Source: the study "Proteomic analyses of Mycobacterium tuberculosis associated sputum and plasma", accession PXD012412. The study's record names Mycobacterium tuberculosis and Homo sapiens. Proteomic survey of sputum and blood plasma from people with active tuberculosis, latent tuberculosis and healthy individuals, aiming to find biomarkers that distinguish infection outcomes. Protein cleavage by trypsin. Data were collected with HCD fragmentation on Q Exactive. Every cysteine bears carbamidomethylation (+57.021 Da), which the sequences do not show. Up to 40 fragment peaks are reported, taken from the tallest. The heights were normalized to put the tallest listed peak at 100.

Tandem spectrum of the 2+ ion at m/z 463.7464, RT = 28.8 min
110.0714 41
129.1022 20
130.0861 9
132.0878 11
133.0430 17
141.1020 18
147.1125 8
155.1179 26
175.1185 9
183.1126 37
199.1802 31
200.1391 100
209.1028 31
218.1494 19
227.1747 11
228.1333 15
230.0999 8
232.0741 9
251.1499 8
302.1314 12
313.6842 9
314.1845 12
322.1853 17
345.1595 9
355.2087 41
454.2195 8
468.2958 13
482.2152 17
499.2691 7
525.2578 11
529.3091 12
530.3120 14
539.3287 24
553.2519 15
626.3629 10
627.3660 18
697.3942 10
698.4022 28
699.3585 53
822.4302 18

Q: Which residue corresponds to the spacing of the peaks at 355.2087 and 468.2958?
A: Here the gap is 113.0871, a match for leucine or isoleucine (L/I) with its residue mass of 113.0841.

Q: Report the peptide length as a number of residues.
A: 8 residues.

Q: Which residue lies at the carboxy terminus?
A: Residue: lysine (K).

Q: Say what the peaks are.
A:
- imm(H), 110.07
- y1-H2O, 129.10
- y1-NH3, 130.09
- imm(C(cam)), 133.04
- y1, 147.11
- a2, 200.14
- internal HA, 209.10
- y2, 218.15
- b2, 228.13
- internal CA, 232.07
- internal IH, 251.15
- internal AIH, 322.19
- internal LCA, 345.16
- y3, 355.21
- y4, 468.30
- internal CAIH, 482.22
- y5, 539.33
- y6, 699.36

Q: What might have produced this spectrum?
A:
1) NLCAIHAK (0.99)

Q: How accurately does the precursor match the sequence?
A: The calculated value is m/z 463.7475, and the resulting error is -2.3 ppm.

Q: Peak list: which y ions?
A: y1, y2, y3, y4, y5 and y6.